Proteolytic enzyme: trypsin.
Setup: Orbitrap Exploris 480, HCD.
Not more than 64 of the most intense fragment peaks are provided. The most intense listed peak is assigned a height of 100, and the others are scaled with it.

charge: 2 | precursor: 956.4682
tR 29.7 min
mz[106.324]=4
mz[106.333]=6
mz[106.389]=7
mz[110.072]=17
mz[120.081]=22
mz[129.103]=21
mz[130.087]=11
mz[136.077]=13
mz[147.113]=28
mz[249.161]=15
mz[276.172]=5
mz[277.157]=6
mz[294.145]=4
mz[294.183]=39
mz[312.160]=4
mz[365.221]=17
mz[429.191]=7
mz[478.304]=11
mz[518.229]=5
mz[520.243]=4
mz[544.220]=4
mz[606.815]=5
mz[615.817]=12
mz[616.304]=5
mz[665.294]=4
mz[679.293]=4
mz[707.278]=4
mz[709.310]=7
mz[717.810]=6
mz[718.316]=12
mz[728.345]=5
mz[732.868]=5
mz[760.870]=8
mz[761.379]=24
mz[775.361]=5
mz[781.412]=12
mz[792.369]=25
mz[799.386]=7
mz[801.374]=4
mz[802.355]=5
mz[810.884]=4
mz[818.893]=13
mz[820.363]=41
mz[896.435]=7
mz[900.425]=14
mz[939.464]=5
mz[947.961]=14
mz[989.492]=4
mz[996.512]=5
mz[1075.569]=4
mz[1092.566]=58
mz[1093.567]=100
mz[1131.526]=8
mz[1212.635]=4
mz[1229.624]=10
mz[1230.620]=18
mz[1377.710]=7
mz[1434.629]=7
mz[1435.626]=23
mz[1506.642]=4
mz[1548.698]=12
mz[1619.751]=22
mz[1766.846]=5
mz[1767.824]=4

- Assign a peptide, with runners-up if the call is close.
  - LYDGSFHPVDSSELAFK - secure

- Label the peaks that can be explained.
  110.07	Imm-H
120.08	Imm-F
129.10	y1-H2O
130.09	y1-NH3
136.08	Imm-Y
147.11	y1
249.16	a2
276.17	y2-H2O
277.16	b2
294.18	y2
312.16	int PVD
365.22	y3
429.19	int GSFH
478.30	y4
518.23	b5-H2O
665.29	b6-H2O
717.81	b13(2+)
760.87	y14(2+)
781.41	y7
792.37	a7
802.36	b7-H2O
820.36	b7
896.44	y8
947.96	prec-NH3(2+)
1092.57	y10
1131.53	b10
1229.62	y11
1434.63	b13

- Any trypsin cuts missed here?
  It has none.

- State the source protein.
  Elongation factor G (SAMN02745219_00901, A0A1M6DGA6, Desulfofundulus thermosubterraneus), residues 541 to 557 (shared; other genes: 1).

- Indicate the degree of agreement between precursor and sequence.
  The error is +8.8 ppm, given a calculated m/z of 956.4598.

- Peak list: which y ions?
  y1, y2, y3, y4, y7, y8, y10, y11 and y14.